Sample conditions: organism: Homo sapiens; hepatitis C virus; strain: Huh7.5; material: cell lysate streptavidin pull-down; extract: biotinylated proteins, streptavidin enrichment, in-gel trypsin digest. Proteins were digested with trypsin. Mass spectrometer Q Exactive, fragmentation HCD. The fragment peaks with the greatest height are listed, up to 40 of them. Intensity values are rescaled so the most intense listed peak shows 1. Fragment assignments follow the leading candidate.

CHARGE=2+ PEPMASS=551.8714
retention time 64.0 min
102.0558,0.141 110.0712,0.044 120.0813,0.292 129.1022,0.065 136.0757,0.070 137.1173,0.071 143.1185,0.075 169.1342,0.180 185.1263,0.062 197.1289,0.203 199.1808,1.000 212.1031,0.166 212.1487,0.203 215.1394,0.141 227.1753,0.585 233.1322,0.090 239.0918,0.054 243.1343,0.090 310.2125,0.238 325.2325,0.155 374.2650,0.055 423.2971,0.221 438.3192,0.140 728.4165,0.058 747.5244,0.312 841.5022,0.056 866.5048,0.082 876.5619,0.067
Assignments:
212.1487,y2 +GK[Label:13C(6)15N(2)]
325.2325,y3 +L
438.3192,y4 +L
747.5244,y7 +PVL
374.2650,y7²⁺
876.5619,y8 +E
227.1753,b2 +LL
137.1173,y1-H2O
199.1808,a2
169.1342,PV-CO internal
197.1289,PV internal
215.1394,LE-CO internal
243.1343,LE internal
310.2125,PVL internal
423.2971,PVLL internal
102.0558,imm E
Best match: LLEPVLLLGK[Label:13C(6)15N(2)] (99%)
Modified residues: a heavy SILAC label on K10; Chemical formula: C47[13C]6H95N9[15N]2O13; Mass error: +2.7 ppm; Bonds covered: 5 of 9; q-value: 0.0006; Precursor neutral mass: 1101.728 Da